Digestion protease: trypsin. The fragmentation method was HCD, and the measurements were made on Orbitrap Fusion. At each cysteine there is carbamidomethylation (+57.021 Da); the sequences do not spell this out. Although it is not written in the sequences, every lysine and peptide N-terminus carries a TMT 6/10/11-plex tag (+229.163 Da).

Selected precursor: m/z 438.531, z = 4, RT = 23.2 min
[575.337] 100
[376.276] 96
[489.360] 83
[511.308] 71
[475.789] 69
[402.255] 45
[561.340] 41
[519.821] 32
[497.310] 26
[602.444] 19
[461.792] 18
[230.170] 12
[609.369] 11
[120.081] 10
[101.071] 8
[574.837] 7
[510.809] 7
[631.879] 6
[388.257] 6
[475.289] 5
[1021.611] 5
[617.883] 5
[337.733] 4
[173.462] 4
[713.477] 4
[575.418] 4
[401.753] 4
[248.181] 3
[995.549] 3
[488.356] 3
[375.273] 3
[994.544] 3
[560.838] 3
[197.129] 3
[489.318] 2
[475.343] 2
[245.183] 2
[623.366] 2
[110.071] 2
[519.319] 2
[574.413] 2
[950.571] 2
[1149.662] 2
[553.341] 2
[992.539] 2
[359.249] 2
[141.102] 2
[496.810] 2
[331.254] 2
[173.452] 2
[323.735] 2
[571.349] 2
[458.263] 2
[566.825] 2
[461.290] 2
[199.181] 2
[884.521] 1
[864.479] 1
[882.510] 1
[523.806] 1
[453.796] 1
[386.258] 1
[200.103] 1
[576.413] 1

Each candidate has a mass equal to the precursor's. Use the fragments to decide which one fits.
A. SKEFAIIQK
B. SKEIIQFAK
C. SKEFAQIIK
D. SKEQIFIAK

Option: C; peptide: SKEFAQIIK.

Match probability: 99%
Annotation:
575.337 b6++
376.276 y1
489.360 y2
511.308 b5++
475.789 b4++
402.255 b3++
602.444 y3
230.170 intact tag
120.081 imm(F)
101.071 imm(Q)
631.879 b7++
1021.611 b5
337.733 b2++
713.477 y4-NH3
245.183 y2++
623.366 b7-NH3++
950.571 b4
1149.662 b6
359.249 y1-NH3
566.825 b6-NH3++
200.103 internal AQ